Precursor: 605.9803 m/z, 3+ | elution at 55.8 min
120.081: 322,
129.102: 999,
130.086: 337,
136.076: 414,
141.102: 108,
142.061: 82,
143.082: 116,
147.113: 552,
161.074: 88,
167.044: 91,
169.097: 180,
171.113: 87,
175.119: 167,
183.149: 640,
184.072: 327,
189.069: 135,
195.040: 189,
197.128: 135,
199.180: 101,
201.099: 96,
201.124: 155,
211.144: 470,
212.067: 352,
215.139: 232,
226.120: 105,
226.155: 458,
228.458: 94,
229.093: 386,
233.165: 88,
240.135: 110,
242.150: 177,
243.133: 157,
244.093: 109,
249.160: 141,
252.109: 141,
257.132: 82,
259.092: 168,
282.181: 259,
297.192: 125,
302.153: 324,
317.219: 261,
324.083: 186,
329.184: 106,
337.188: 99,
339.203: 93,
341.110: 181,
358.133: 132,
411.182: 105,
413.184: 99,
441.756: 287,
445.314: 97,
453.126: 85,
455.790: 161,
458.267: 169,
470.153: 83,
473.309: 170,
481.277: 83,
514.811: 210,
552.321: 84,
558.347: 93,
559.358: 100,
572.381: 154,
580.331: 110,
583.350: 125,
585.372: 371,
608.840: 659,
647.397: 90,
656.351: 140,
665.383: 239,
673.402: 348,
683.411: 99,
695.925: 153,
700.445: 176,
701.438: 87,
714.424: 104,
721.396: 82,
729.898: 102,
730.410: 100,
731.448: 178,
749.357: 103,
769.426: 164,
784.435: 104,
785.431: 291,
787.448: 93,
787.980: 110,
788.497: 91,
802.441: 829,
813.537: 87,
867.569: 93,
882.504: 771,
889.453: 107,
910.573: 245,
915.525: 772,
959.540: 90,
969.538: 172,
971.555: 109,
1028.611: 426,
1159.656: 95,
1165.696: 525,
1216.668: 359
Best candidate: NNEEIGMLLENNKGIK
Match confidence: very strong
PTMs: none | Calculated mass: 1814.9196 Da | Error: -0.3 ppm | Explained intensity: 40% | Backbone bonds with an ion: 13 of 15 | Order not fixed by the main ion series: G14-I15
Fragment matches: 147.113 y_1, 317.219 y_3, 445.314 y_4, 559.358 y_5, 673.402 y_6, 802.441 y_7, 915.525 y_8, 458.267 y_8^2, 1028.611 y_9, 514.811 y_9^2, 1159.656 y_10, 580.331 y_10^2, 1216.668 y_11, 608.840 y_11^2, 665.383 y_12^2, 729.898 y_13^2, 229.093 b_2, 358.133 b_3, 129.102 y_1-H2O, 130.086 y_1-NH3, 784.435 y_7-H2O, 721.396 y_13-NH3^2, 212.067 b_2-NH3, 341.110 b_3-NH3, 470.153 b_4-NH3, 201.099 a_2, 302.153 internal-IGM

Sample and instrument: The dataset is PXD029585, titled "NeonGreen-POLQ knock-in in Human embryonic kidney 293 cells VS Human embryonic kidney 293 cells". Sample species: Homo sapiens. Recorded for this sample: strain: HEK-293T; material: nuclear extract; extract: mNeonGreen-Trap immunoprecipitation. Proteins were proteolysed with trypsin. MS instrument: Orbitrap Exploris 480 | fragmentation: HCD.